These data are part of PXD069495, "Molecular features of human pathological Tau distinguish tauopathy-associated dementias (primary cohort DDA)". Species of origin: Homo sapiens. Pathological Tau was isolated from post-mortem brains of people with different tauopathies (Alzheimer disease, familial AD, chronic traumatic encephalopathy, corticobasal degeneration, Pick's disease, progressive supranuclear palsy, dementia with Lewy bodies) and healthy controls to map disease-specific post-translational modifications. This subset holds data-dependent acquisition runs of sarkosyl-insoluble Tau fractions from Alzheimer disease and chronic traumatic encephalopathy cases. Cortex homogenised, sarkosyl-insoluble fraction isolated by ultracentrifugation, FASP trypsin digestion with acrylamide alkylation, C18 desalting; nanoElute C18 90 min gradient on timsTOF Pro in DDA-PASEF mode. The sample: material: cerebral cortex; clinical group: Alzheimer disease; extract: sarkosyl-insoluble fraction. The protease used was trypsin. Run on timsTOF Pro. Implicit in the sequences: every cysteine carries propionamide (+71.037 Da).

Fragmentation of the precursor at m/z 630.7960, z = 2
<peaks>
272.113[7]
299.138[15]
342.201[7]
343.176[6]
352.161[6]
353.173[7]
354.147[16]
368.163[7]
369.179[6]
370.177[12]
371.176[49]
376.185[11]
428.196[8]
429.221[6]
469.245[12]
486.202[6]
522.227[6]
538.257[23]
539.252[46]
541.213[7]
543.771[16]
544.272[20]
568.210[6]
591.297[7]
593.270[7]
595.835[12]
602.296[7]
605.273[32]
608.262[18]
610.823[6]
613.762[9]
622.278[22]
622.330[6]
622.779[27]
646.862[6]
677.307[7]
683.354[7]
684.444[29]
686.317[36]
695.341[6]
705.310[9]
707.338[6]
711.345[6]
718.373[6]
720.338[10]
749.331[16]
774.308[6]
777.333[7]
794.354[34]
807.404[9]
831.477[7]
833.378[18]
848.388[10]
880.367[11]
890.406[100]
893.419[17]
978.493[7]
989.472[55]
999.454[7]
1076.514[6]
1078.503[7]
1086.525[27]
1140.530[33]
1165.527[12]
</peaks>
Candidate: CPVGFFYNDK
ID confidence: confident, 99%
Elemental formula: C59H81N13O16S; Matched intensity: 46%; Bond coverage: 8 of 9; Protein match: Fibrillin-1 (FBN1, P35555); Position in protein: 1793-1802; Precursor neutral mass: 1259.577 Da; Termini: one end was not made by the enzyme
Fragment annotation:
890.406  y7
989.472  y8
371.176  b3
539.252  y4
686.317  y5
1086.525  y9
622.779  precursor-NH3 2+ isotope
622.278  precursor-NH3 2+
544.272  y9 2+ isotope
833.378  y6
543.771  y9 2+
376.185  y3
428.196  b4
999.454  b8
343.176  a3
522.227  y4-NH3